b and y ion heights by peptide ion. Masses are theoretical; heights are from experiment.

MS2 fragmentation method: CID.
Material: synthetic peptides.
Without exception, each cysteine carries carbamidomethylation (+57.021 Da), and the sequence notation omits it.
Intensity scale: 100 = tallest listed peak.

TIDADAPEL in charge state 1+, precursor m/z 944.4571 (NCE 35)
```
330.166/3 (b3)
358.197/94 (y3)
401.203/7 (b4)
429.234/30 (y4)
516.230/12 (b5)
544.261/9 (y5)
587.267/100 (b6)
615.298/8 (y6)
684.320/9 (b7)
730.325/16 (y7)
813.362/61 (b8)
```

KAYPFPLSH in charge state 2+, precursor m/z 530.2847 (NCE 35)
```
156.077/11 (y1)
200.139/7 (b2)
227.126/1 (y4++)
243.109/14 (y2)
300.661/1 (y5++)
304.166/1 (b5++)
349.187/5 (y6++)
352.692/1 (b6++)
356.193/3 (y3)
363.203/28 (b3)
409.234/1 (b7++)
430.719/16 (y7++)
453.246/46 (y4)
460.255/2 (b4)
466.237/1 (y8++)
600.314/7 (y5)
607.324/21 (b5)
697.367/100 (y6)
704.377/1 (b6)
817.461/24 (b7)
860.430/44 (y7)
904.493/39 (b8)
931.467/39 (y8)
```

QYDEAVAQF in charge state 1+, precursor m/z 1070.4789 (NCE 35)
```
365.182/2 (y3)
407.156/6 (b3)
464.250/2 (y4)
535.287/6 (y5)
536.199/4 (b4)
607.236/14 (b5)
664.330/11 (y6)
706.304/48 (b6)
777.341/47 (b7)
779.357/4 (y7)
905.400/100 (b8)
942.420/1 (y8)
```

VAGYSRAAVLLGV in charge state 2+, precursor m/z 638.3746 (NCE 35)
```
228.134/1 (b3)
288.192/12 (y3)
388.706/1 (b8++)
391.198/1 (b4)
401.276/26 (y4)
438.240/2 (b9++)
443.279/1 (y9++)
478.230/1 (b5)
494.782/43 (b10++)
500.344/12 (y5)
524.811/1 (y10++)
551.324/100 (b11++)
553.322/4 (y11++)
571.381/7 (y6)
579.835/45 (b12++)
588.840/2 (y12++)
634.331/1 (b6)
705.368/4 (b7)
776.405/19 (b8)
798.520/1 (y8)
875.473/61 (b9)
885.552/5 (y9)
988.557/51 (b10)
1048.615/1 (y10)
1101.641/8 (b11)
1105.636/2 (y11)
1158.663/2 (b12)
1176.674/1 (y12)
```

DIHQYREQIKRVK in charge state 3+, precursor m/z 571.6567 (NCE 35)
```
183.592/1 (b3++)
229.118/2 (b2)
246.181/1 (y2)
265.692/1 (y4++)
322.234/2 (y5++)
329.153/1 (b5++)
366.177/19 (b3)
386.264/3 (y6++)
402.282/3 (y3)
407.204/7 (b6++)
471.725/9 (b7++)
494.236/13 (b4)
530.377/16 (y4)
592.296/9 (b9++)
610.367/100 (y9++)
643.461/6 (y5)
656.344/33 (b10++)
657.299/20 (b5)
674.396/67 (y10++)
734.394/16 (b11++)
742.926/80 (y11++)
771.520/3 (y6)
783.929/7 (b12++)
799.468/2 (y12++)
813.400/2 (b6)
900.562/4 (y7)
942.443/3 (b7)
1070.501/1 (b8)
1183.585/1 (b9)
1219.727/1 (y9)
```

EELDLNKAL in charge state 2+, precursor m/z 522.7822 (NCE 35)
```
203.139/17 (y2)
223.142/1 (y4++)
259.092/12 (b2)
331.234/21 (y3)
337.198/1 (y6++)
372.177/4 (b3)
393.740/14 (y7++)
421.716/7 (b7++)
445.277/46 (y4)
457.235/100 (b8++)
487.203/12 (b4)
558.361/27 (y5)
600.288/4 (b5)
673.388/29 (y6)
714.330/5 (b6)
786.472/24 (y7)
842.425/19 (b7)
913.463/43 (b8)
915.515/2 (y8)
```

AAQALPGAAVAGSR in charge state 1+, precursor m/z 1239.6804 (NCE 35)
```
390.210/10 (y4)
455.261/12 (b5)
489.278/9 (y5)
552.314/7 (b6)
560.315/12 (y6)
609.336/7 (b7)
631.352/7 (y7)
680.373/11 (b8)
688.374/6 (y8)
751.410/26 (b9)
785.426/100 (y9)
850.478/16 (b10)
898.510/35 (y10)
921.515/11 (b11)
969.548/50 (y11)
978.537/3 (b12)
1065.569/8 (b13)
1097.606/23 (y12)
1168.643/16 (y13)
```

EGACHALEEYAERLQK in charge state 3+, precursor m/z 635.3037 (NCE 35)
```
187.071/1 (b2)
258.108/7 (b3)
272.682/17 (y4++)
275.171/4 (y2)
278.103/1 (b5++)
313.621/1 (b6++)
370.163/1 (b7++)
372.722/10 (y6++)
388.255/4 (y3)
418.139/1 (b4)
434.685/1 (b8++)
454.253/51 (y7++)
518.775/34 (y8++)
544.357/12 (y4)
555.198/3 (b5)
580.737/9 (b10++)
583.296/12 (y9++)
616.256/16 (b11++)
626.235/26 (b6)
639.838/8 (y10++)
673.399/15 (y5)
675.357/59 (y11++)
680.777/2 (b12++)
739.319/2 (b7)
743.886/100 (y12++)
744.436/100 (y6)
758.828/2 (b13++)
815.370/22 (b14++)
823.901/40 (y13++)
859.420/20 (y14++)
868.362/8 (b8)
879.399/59 (b15++)
887.931/4 (y15++)
907.500/11 (y7)
997.404/9 (b9)
1036.542/4 (y8)
1160.468/1 (b10)
1165.585/1 (y9)
1231.505/1 (b11)
1360.547/1 (b12)
```

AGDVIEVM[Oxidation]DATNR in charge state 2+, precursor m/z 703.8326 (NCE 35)
```
244.093/11 (b3)
289.162/7 (y2)
343.161/19 (b4)
362.158/1 (y6++)
390.210/22 (y3)
411.692/7 (y7++)
456.245/24 (b5)
461.247/12 (y4)
476.214/1 (y8++)
532.756/5 (y9++)
576.274/25 (y5)
582.290/3 (y10++)
585.288/20 (b6)
639.803/4 (y11++)
668.314/1 (y12++)
684.356/24 (b7)
723.309/51 (y6)
822.377/50 (y7)
831.392/14 (b8)
946.419/7 (b9)
951.420/100 (y8)
1017.456/17 (b10)
1064.504/48 (y9)
1118.503/7 (b11)
1163.573/1 (y10)
1232.546/3 (b12)
1278.599/1 (y11)
```

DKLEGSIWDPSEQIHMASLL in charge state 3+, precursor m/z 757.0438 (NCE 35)
```
244.129/1 (b2)
245.186/4 (y2)
272.142/1 (b5++)
332.218/5 (y3)
336.181/1 (y6++)
357.213/1 (b3)
372.200/1 (b7++)
392.723/1 (y7++)
403.255/1 (y4)
465.240/1 (b8++)
486.256/4 (b4)
521.273/2 (y9++)
522.753/3 (b9++)
534.296/3 (y5)
543.277/1 (b5)
571.280/2 (b10++)
613.316/21 (y11++)
630.309/5 (b6)
671.354/18 (y6)
679.317/5 (b12++)
743.346/14 (b13++)
743.393/14 (b7)
763.869/1 (y13++)
784.439/6 (y7)
820.411/4 (y14++)
863.927/1 (y15++)
892.438/2 (y16++)
912.497/6 (y8)
929.473/8 (b8)
933.938/3 (b16++)
956.959/2 (y17++)
1013.501/100 (y18++)
1041.540/4 (y9)
1044.500/24 (b9)
1128.572/2 (y10)
1141.552/1 (b10)
1225.625/5 (y11)
1228.584/2 (b11)
1340.651/2 (y12)
1357.627/1 (b12)
1526.731/1 (y13)
```

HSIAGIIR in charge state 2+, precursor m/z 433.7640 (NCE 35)
```
175.119/11 (y1)
205.113/1 (b4++)
225.098/54 (b2)
229.658/1 (y4++)
265.176/1 (y5++)
288.203/3 (y2)
290.166/11 (b6++)
338.182/13 (b3)
346.708/1 (b7++)
365.235/1 (y7++)
401.287/3 (y3)
409.219/13 (b4)
458.309/17 (y4)
466.241/1 (b5)
529.346/48 (y5)
579.325/5 (b6)
642.430/100 (y6)
692.409/7 (b7)
729.462/98 (y7)
```

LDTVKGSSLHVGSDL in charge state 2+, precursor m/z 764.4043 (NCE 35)
```
229.118/1 (b2)
247.129/1 (y2)
330.166/6 (b3)
334.161/2 (y3)
351.195/1 (b7++)
391.182/3 (y4)
414.217/1 (y8++)
429.234/4 (b4)
451.253/1 (b9++)
486.243/2 (y10++)
490.251/12 (y5)
519.783/21 (b10++)
550.291/11 (y11++)
557.329/3 (b5)
569.317/15 (b11++)
597.828/12 (b12++)
599.825/6 (y12++)
614.351/4 (b6)
627.310/19 (y6)
641.344/20 (b13++)
650.349/40 (y13++)
698.857/100 (b14++)
701.383/9 (b7)
707.862/35 (y14++)
740.394/7 (y7)
788.415/5 (b8)
827.426/7 (y8)
901.499/13 (b9)
914.458/7 (y9)
971.479/53 (y10)
1038.558/22 (b10)
1099.574/22 (y11)
1137.626/11 (b11)
1194.648/1 (b12)
1198.643/3 (y12)
1281.680/1 (b13)
1299.690/1 (y13)
1396.707/1 (b14)
```

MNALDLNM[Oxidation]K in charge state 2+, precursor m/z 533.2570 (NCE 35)
```
246.091/39 (b2)
261.141/1 (y4++)
294.148/4 (y2)
317.128/49 (b3)
375.197/1 (y6++)
408.191/27 (y3)
410.715/4 (y7++)
430.212/15 (b4)
467.737/10 (y8++)
521.275/31 (y4)
545.239/10 (b5)
636.302/100 (y5)
658.323/10 (b6)
749.386/62 (y6)
772.366/2 (b7)
820.423/89 (y7)
919.401/3 (b8)
934.466/23 (y8)
```

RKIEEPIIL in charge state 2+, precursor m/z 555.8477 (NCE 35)
```
245.186/9 (y2)
285.203/1 (b2)
328.690/1 (b5++)
358.270/1 (y3)
377.216/2 (b6++)
398.287/1 (b3)
433.758/32 (b7++)
455.323/4 (y4)
477.797/1 (y8++)
490.300/100 (b8++)
527.330/4 (b4)
584.365/1 (y5)
656.373/8 (b5)
713.408/1 (y6)
753.425/1 (b6)
826.492/1 (y7)
866.509/20 (b7)
979.594/1 (b8)
```